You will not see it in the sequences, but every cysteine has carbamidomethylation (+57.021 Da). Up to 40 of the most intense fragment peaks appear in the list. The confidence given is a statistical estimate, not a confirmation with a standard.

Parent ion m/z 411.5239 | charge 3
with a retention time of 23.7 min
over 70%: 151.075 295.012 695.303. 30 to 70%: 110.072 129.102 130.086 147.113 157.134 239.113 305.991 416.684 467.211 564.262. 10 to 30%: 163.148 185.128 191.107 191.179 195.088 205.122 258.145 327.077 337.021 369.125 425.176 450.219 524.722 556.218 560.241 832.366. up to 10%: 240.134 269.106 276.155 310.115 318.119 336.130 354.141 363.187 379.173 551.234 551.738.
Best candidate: LADTHMNSSEK - 0.99
Modifications: none | Share of listed intensity explained: 63% | Protein's organism: Homo sapiens | Neutral mass: 1231.550 Da
Matched peaks:
ion	m/z
y1	147.113
y2	276.155
y3	363.187
y4	450.219
y5	564.262
y6	695.303
y7	832.366
y7²⁺	416.684
y8²⁺	467.211
y9²⁺	524.722
y10²⁺	560.241
b2	185.128
y1-H2O	129.102
y1-NH3	130.086
y2-H2O	258.145
y10-H2O²⁺	551.234
a2	157.134
internal TH	239.113
internal HM	269.106
internal DTH-H2O	336.130
internal DTH	354.141
internal ADTH	425.176
immonium H	110.072
y10-H2O²⁺ iso1	551.738

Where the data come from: Taxon: Homo sapiens. Fragmentation: HCD.